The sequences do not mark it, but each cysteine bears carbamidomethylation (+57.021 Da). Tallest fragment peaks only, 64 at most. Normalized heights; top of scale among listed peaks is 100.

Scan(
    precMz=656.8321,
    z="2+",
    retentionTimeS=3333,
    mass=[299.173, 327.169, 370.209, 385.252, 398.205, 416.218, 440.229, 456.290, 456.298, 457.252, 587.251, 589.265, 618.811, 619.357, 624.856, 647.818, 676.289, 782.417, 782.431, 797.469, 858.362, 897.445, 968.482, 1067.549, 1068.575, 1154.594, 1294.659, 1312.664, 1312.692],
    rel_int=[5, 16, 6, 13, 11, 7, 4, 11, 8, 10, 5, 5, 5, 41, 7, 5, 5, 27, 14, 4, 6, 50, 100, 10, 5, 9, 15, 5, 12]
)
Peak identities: y3 +PIR (385.252), y4 +A (456.290), y5 +Y (619.357), y6 +Y (782.417), y7 +D (897.445), y8 +A (968.482), y9 +V (1067.549), y10 +S (1154.594), b5 (416.218), b4-H2O (327.169), b5-H2O (398.205), b7-H2O (676.289), parent-H2O(2+) (647.818)
Candidate peptides: {"SASVADYYAPIR": "very high"}
Modifications: none | Calculated monoisotopic mass: 1311.6459 Da | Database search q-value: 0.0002 | Precursor neutral mass: 1311.650 Da

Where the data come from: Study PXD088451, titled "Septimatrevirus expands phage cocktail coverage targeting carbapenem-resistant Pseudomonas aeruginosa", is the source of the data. Digestion: trypsin. The instrument in this experiment was timsTOF HT.